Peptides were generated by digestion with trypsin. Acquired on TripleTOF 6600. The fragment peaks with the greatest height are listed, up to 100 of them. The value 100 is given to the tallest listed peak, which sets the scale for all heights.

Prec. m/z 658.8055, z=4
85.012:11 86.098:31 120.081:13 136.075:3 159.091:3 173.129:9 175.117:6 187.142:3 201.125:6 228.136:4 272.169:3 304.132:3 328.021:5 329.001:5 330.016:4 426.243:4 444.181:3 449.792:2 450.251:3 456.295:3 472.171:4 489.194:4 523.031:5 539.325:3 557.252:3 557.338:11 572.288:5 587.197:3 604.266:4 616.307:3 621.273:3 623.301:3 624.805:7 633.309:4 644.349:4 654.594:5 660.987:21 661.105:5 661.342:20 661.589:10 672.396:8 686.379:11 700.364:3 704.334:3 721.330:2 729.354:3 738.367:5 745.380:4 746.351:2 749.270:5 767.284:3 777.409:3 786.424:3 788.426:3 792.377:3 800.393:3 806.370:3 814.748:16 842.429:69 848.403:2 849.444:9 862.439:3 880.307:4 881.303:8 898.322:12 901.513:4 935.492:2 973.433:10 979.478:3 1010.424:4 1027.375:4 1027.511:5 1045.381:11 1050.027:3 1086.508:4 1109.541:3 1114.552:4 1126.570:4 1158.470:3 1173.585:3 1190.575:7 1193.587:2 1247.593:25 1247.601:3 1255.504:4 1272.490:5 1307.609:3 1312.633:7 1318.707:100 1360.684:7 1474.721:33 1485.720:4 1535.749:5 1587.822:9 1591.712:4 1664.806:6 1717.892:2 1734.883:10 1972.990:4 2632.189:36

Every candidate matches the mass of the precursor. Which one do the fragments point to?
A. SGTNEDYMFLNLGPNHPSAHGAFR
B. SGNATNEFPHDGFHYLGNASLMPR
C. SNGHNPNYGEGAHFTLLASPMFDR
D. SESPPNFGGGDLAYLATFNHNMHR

A fits best. b and y ions matched to peaks: 16 for A, 2 for B, 3 for C and 3 for D.

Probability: 0.99
Fragment ions: y8 at 842.429, prec at 2632.189, y14 at 1474.721, immonium L/I at 86.098, immonium F at 120.081, b8 at 898.322, b9 at 1045.381, y16 at 1734.883, y15 at 1587.822, b8-17 at 881.303, y13 at 1360.684, y11 at 1190.575, y1 at 175.117, b7-18 at 749.270, b9-18 at 1027.375, b8-18 at 880.307, b11-17 at 1255.504, y7 at 745.380, b5-17 at 472.171, b5 at 489.194, y14-17^2 at 729.354, b7 at 767.284, y9 at 979.478, immonium Y at 136.075, y4 at 450.251, b10 at 1158.470, y12 at 1247.601, b6-17 at 587.197